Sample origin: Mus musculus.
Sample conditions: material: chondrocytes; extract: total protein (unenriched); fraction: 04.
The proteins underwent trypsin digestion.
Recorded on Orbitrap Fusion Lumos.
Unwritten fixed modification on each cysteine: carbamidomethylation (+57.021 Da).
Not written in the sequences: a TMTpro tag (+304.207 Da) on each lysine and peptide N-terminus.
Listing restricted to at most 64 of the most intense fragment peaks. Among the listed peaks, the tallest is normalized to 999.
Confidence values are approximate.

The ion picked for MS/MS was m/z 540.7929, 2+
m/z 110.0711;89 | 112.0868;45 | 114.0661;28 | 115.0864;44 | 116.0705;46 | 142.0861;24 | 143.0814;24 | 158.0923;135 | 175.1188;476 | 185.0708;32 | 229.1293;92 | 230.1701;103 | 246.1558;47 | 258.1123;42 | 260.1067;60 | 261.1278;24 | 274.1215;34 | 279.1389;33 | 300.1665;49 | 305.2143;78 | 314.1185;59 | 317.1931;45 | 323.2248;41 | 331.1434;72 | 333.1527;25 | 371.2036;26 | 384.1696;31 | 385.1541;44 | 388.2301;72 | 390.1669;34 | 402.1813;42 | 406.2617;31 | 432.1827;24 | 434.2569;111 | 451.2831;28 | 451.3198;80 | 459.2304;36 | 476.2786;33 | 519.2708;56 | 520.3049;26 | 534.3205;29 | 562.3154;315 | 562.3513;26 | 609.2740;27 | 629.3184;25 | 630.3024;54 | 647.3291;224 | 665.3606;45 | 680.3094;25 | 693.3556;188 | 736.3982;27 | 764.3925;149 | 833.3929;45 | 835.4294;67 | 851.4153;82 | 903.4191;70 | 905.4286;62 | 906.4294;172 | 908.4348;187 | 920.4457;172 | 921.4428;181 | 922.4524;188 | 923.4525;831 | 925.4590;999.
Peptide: EQMAAAR - firm
Mods: only the fixed ones; Monoisotopic mass: 1079.5718 Da; Share of listed intensity explained: 38%; From protein: Golgin subfamily A member 3 (Golga3, P55937); Taxon: Mus musculus; Precursor neutral mass: 1079.571 Da; Order not shown by the fragments: none
Ions assigned:
m/z 110.0711;89 ? | 112.0868;45 imm. R-NH3 | 114.0661;28 ? | 115.0864;44 ? | 116.0705;46 ? | 142.0861;24 ? | 143.0814;24 ? | 158.0923;135 y1-NH3 | 175.1188;476 y1 | 185.0708;32 ? | 229.1293;92 y2-NH3 | 230.1701;103 ? | 246.1558;47 y2 | 258.1123;42 ? | 260.1067;60 ? | 261.1278;24 ? | 274.1215;34 MAA internal | 279.1389;33 ? | 300.1665;49 y3-NH3 | 305.2143;78 intact tag | 314.1185;59 ? | 317.1931;45 y3 | 323.2248;41 ? | 331.1434;72 QMA internal | 333.1527;25 ? | 371.2036;26 y4-NH3 | 384.1696;31 ? | 385.1541;44 ? | 388.2301;72 y4 | 390.1669;34 ? | 402.1813;42 QMAA internal | 406.2617;31 a1 | 432.1827;24 ? | 434.2569;111 b1 | 451.2831;28 ? | 451.3198;80 ? | 459.2304;36 ? | 476.2786;33 ? | 519.2708;56 y5 | 520.3049;26 ? | 534.3205;29 a2 | 562.3154;315 b2 | 562.3513;26 ? | 609.2740;27 ? | 629.3184;25 ? | 630.3024;54 y6-NH3 | 647.3291;224 y6 | 665.3606;45 a3 | 680.3094;25 ? | 693.3556;188 b3 | 736.3982;27 a4 | 764.3925;149 b4 | 833.3929;45 ? | 835.4294;67 b5 | 851.4153;82 ? | 903.4191;70 ? | 905.4286;62 ? | 906.4294;172 ? | 908.4348;187 ? | 920.4457;172 ? | 921.4428;181 ? | 922.4524;188 ? | 923.4525;831 ? | 925.4590;999 ?.